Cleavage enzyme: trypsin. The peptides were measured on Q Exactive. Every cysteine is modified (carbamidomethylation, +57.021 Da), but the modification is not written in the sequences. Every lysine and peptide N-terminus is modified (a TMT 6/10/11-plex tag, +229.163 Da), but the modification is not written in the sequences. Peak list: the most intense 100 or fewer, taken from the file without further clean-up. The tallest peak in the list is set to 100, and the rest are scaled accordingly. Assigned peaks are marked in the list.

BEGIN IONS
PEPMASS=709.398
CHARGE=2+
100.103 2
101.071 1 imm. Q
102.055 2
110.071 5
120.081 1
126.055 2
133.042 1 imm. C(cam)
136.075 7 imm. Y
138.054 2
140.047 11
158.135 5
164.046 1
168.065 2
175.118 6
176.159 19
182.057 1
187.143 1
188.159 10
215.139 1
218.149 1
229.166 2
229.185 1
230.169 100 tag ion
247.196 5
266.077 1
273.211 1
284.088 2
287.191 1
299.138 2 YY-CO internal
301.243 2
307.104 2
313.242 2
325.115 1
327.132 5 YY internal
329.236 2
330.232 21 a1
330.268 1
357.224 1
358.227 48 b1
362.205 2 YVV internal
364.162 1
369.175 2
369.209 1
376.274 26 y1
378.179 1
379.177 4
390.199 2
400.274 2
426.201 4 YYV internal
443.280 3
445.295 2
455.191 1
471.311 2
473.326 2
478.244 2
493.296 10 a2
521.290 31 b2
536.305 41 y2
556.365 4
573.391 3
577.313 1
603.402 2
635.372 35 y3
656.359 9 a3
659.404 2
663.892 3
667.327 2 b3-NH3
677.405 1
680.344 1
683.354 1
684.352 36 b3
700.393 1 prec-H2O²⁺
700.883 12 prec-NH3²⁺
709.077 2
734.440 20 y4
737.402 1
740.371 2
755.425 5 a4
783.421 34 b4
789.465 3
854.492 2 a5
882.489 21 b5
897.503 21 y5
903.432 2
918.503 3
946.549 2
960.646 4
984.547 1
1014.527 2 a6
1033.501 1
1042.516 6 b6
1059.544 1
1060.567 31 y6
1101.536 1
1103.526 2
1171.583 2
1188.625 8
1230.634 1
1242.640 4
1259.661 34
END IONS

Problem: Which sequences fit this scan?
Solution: QYYVVCK
Confidence in the match: very high, 99%

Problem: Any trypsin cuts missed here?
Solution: No, none.

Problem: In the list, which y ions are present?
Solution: y1, y2, y3, y4, y5 and y6.